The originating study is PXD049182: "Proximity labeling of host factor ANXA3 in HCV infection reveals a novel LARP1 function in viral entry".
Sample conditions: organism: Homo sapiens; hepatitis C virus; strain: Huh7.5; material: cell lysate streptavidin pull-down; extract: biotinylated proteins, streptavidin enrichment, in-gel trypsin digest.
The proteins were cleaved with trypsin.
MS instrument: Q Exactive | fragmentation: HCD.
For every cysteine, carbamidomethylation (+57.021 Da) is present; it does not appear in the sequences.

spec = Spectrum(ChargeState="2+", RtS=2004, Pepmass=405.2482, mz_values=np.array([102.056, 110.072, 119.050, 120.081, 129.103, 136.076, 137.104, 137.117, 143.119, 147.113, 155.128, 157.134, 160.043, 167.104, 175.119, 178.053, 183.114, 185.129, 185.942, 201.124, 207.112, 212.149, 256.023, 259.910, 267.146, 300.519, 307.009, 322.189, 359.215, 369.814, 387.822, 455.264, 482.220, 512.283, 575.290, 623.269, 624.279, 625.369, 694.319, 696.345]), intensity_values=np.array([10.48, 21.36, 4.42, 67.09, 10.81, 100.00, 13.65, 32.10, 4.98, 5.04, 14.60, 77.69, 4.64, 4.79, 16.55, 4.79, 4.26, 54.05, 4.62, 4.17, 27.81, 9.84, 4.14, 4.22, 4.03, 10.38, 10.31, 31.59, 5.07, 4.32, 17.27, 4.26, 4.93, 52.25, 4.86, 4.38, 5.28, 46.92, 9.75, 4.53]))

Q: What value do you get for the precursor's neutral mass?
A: The neutral mass is 808.482 Da, from (m/z − 1.00728) × 2.

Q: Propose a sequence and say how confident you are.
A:
- ALLGGNVR[+10.0083]	98%

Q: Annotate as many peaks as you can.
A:
  157.134 a2
  185.129 b2
  455.264 y4
  512.283 y5
  625.369 b7

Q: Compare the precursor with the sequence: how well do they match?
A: The calculated value is m/z 405.2470, and the resulting error is +3.0 ppm.

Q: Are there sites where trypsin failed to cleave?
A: No missed cleavages.

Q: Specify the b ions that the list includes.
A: b2 and b7.

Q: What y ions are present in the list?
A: y4 and y5.